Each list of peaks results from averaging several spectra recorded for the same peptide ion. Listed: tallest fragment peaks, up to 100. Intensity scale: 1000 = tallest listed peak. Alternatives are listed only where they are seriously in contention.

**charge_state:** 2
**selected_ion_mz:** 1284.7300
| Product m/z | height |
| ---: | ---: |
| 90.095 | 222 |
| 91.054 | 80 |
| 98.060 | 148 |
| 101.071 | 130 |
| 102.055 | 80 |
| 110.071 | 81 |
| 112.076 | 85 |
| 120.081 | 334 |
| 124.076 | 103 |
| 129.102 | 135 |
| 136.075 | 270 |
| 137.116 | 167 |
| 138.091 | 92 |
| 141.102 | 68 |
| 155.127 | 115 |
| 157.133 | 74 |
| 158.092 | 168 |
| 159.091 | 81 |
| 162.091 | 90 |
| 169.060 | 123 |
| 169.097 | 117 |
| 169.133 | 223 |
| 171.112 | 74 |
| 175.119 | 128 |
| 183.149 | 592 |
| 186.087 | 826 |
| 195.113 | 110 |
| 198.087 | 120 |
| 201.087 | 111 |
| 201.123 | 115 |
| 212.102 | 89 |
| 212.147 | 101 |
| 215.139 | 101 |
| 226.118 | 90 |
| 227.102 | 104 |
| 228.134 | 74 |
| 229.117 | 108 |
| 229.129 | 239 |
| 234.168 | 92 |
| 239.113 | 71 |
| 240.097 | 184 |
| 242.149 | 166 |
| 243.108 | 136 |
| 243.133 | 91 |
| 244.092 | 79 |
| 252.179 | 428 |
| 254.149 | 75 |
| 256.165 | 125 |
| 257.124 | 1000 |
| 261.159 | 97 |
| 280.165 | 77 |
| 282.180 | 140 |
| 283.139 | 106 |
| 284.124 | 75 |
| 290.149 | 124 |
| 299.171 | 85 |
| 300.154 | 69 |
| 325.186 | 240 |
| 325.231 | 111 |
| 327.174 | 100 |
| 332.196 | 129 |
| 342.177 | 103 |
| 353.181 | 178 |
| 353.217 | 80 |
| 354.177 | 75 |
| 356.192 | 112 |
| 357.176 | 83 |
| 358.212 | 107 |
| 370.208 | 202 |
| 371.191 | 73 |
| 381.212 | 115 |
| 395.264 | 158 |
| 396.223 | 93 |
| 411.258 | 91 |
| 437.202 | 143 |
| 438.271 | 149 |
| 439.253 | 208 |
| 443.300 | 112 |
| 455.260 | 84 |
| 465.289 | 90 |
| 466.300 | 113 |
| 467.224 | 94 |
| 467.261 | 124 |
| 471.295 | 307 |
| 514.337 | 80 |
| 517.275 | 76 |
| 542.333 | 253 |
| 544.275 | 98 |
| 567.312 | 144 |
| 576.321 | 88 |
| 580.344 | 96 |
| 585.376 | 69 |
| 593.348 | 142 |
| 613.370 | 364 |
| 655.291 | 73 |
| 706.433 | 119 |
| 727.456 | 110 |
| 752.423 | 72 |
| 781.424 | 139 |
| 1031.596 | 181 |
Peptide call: NAALPILFAALLAEEPVEIQNVPK[Label:13C(6)15N(2)]
Estimated confidence: fairly confident, 90%
Modified residues: a heavy SILAC label on K24; Chemical formula: C113[13C]6H194N26[15N]2O34; Bonds covered: 11 of 23; Stretches of unproven order: N1-A2, L7-E15, P16-E18, N21-V22
Assigned peaks:
257.124 b3
186.087 b2
252.179 y2
613.370 internal PILFAA
120.081 immonium F
471.295 internal PILF
542.333 internal PILFA
229.129 a3
439.253 internal PVEI
370.208 b4
240.097 b3-NH3
1031.596 y9
353.181 b4-NH3
158.092 a2
137.116 y1-H2O
395.264 internal ALPI
567.312 internal PVEIQ
593.348 y5
282.180 internal ALP
101.071 immonium Q
332.196 internal LFA
256.165 internal AAL
290.149 internal FAA
467.261 b5
169.060 b2-NH3
706.433 y6
155.127 y1
356.192 internal IQN
342.177 internal QNV
580.344 b6
234.168 y2-H2O
465.289 y4
576.321 y5-NH3
455.260 internal IQNV
102.055 immonium E
353.217 internal AALP
371.191 internal EIQ
239.113 b3-H2O

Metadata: Origin (species): Escherichia coli. Fragmentation used: HCD.